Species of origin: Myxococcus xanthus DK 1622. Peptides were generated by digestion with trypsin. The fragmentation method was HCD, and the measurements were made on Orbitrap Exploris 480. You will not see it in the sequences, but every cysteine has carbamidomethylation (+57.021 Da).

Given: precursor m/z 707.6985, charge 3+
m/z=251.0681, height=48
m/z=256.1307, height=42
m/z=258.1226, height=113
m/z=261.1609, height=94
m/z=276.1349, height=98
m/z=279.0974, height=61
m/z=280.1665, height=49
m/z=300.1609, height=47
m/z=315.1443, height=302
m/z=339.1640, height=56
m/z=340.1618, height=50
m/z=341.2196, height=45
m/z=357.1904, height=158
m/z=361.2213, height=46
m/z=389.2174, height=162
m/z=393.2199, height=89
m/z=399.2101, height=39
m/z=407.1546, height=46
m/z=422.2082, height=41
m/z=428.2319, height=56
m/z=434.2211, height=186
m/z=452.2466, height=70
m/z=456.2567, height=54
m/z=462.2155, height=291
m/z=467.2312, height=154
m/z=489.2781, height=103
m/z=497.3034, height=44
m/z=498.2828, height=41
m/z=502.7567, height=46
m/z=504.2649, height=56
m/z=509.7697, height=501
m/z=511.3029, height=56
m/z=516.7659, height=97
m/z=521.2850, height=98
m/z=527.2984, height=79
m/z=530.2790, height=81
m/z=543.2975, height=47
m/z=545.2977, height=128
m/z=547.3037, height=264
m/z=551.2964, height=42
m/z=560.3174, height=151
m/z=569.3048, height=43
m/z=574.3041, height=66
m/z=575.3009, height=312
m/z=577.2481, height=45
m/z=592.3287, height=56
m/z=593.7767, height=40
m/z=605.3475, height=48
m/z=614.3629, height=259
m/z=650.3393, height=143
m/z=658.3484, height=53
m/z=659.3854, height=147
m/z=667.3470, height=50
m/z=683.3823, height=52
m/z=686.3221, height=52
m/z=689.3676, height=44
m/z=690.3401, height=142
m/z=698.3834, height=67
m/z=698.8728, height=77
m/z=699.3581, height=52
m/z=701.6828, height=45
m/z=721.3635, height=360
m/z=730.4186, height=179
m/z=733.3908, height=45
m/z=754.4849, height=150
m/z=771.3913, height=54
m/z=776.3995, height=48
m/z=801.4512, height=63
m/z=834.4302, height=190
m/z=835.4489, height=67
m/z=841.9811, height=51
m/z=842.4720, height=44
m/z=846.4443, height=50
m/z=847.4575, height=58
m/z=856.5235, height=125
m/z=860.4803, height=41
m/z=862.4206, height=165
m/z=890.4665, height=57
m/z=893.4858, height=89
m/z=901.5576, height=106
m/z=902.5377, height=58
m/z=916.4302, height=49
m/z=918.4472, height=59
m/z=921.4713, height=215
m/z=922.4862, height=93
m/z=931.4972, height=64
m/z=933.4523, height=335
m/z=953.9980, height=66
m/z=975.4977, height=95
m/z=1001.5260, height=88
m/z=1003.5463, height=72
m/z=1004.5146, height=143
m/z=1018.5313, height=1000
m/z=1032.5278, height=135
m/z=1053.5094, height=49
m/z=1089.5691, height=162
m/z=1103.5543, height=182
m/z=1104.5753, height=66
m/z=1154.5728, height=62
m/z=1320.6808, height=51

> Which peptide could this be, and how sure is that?
YDQKPMVAVAPSLAEQFAR (99%)

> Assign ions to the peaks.
internal-APS at 256.1307, b2 at 279.0974, internal-VAVA at 341.2196, y3 at 393.2199, b3 at 407.1546, y8-H2O^2 at 452.2466, b8^2 at 467.2312, y4-NH3 at 504.2649, y9^2 at 509.7697, b9^2 at 516.7659, y4 at 521.2850, y10^2 at 545.2977, precursor-H2O^3 at 701.6828, y6 at 721.3635, y7 at 834.4302, b7 at 862.4206, b8-NH3 at 916.4302, y8 at 921.4713, b8 at 933.4523, y9 at 1018.5313, b9 at 1032.5278, y10 at 1089.5691, b10 at 1103.5543

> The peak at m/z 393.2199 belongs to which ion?
That peak, m/z 393.2199, is y3: the last 3 residues (FAR), charge 1+.

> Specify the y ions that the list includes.
y3, y4, y6, y7, y8, y9 and y10.